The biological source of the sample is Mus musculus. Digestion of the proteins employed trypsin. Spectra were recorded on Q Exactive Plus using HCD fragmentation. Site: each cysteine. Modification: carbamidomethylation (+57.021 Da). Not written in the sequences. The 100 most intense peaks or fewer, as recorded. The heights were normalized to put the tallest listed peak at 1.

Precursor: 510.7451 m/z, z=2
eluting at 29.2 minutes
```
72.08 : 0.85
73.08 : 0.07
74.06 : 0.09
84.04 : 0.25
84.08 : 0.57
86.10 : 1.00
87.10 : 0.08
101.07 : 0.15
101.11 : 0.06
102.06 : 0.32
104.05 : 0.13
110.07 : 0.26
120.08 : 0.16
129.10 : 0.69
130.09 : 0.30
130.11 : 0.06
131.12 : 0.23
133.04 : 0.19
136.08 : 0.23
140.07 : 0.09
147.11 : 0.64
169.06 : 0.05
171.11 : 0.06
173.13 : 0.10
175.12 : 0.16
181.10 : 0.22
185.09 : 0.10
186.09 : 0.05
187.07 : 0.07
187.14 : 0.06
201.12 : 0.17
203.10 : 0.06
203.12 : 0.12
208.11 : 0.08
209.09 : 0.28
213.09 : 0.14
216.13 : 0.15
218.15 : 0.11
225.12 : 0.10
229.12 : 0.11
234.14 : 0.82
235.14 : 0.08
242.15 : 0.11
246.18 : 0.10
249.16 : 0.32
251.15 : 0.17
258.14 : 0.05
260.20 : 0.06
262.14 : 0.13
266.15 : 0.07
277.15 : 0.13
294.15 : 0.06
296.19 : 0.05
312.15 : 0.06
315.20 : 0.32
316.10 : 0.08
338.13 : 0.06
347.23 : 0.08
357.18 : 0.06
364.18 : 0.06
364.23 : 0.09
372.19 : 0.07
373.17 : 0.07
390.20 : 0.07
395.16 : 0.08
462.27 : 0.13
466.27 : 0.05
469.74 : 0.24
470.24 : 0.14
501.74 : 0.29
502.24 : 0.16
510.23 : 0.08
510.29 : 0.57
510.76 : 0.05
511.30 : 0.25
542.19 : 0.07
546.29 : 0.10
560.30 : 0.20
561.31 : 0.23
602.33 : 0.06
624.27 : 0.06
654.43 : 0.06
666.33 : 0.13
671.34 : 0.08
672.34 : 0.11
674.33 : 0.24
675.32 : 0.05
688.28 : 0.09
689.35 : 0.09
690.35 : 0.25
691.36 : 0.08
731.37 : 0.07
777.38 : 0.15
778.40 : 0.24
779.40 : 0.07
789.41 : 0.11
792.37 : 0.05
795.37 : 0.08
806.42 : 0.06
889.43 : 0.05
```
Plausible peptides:
1. QPEGM[Oxidation]FPAK - confident, 99%
Mods: oxidation on M5
Molecular formula: C45H69N11O14S
Calculated monoisotopic mass: 1019.4746 Da
Error: +1.0 ppm
Bond coverage: 6 of 8
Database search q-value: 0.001
Protein's organism: Mus musculus
Observed mass: 1019.476 Da
Fragment annotation: y1-H2O at 129.10, y1 at 147.11, imm(K-NH3) at 84.08, y3 at 315.20, imm(E) at 102.06, y1-NH3 at 130.09, parent-H2O^2 at 501.74, b2-NH3 at 209.09, imm(E-H2O) at 84.04, y2-NH3 at 201.12, imm(F) at 120.08, parent-H2O^2 M+1 at 502.24, a1 at 101.07, y4 at 462.27, y6 at 666.33, imm(M) at 104.05, y2 at 218.15, b6-H2O at 688.28, y7 at 795.37, b4-NH3 at 395.16, b2-H2O at 208.11, b5-NH3 at 542.19, y7-CH4SO at 731.37, imm(K) at 101.11, y1-H2O M+1 at 130.11, b3-NH3 at 338.13, y6-CH4SO at 602.33